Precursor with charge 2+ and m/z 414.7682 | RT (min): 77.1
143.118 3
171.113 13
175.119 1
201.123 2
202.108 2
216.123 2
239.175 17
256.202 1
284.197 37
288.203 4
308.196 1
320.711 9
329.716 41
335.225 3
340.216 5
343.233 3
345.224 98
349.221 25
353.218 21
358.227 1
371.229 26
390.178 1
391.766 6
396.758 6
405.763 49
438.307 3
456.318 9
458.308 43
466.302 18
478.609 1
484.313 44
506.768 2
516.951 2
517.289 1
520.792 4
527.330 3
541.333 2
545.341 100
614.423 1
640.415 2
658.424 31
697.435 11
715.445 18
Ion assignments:
288.20 → y2 +RL
345.22 → y3 +G
458.31 → y4 +L
545.34 → y5 +S
658.42 → y6 +L
329.72 → y6 2+
715.45 → y7 +G
358.23 → y7 2+
171.11 → b2 +LG
284.20 → b3 +L
371.23 → b4 +S
484.31 → b5 +L
541.33 → b6 +G
697.44 → b7 +R
349.22 → b7 2+
527.33 → y5-H2O
640.42 → y6-H2O
320.71 → y6-H2O 2+
353.22 → b4-H2O
466.30 → b5-H2O
340.22 → b7-H2O 2+
143.12 → a2
256.20 → a3
343.23 → a4
456.32 → a5
405.76 → precursor-H2O 2+
201.12 → internal-LS
Best candidate: LGLSLGRL (0.99)
Mods: none; Molecular formula: C37H69N11O10; Theoretical neutral mass: 827.5229 Da; Mass error: -1.3 ppm; Share of listed intensity explained: 92%; Backbone bonds with an ion: 7 of 7; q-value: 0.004; Termini: one end was not made by the enzyme

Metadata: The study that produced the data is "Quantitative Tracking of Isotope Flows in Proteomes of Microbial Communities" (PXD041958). Sample details: organism: acid mine drainage microbial community; material: biofilm; time: time point 0; setting: laboratory bioreactor, 40 °C, aerobic. Protease used: trypsin. For these measurements the instrument was LTQ Orbitrap Velos and fragmentation was done by CID.